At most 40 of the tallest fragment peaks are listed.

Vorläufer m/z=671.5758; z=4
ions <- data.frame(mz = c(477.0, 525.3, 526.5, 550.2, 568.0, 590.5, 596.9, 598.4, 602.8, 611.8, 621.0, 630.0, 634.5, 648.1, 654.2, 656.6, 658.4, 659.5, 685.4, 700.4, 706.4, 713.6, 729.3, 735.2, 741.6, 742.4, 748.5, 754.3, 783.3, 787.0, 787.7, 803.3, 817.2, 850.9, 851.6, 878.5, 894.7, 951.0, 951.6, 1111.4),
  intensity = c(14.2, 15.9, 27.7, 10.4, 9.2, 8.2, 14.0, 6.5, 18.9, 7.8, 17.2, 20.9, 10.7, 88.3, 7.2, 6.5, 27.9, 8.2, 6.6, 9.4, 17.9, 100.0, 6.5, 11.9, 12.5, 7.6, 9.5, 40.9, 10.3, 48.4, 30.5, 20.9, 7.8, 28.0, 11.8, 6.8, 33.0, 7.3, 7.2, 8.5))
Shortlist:
#1 EFFGSSQLSQFMDQVNPLSGVTHK | 0.99
Modified residues: none
Formula: C119H179N31O38S
Calculated mass: 2682.2748 Da
Mass error: -0.3 ppm
Share of listed intensity explained: 75%
Bond coverage: 14 of 23
Annotated peaks: 477.0: y9 2+, 525.3: y14 3+, 526.5: y10 2+, 550.2: b5-H2O, 568.0: y15 3+ or b5, 590.5: y11 2+, 596.9: y16 3+, 630.0: b11 2+, 634.5: y17 3+, 648.1: y12 2+, 706.4: y19 3+, 713.6: y13 2+, 735.2: y20 3+, 741.6: y7, 754.3: y21 3+, 783.3: b7, 787.0: y14 2+, 803.3: y22 3+, 817.2: b14 2+, 850.9: y15 2+, 878.5: b8-H2O, 894.7: y16 2+, 951.0: y17 2+, 1111.4: b10

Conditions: Proteins were digested with trypsin. Fragment m/z values are accurate only to about 0.5.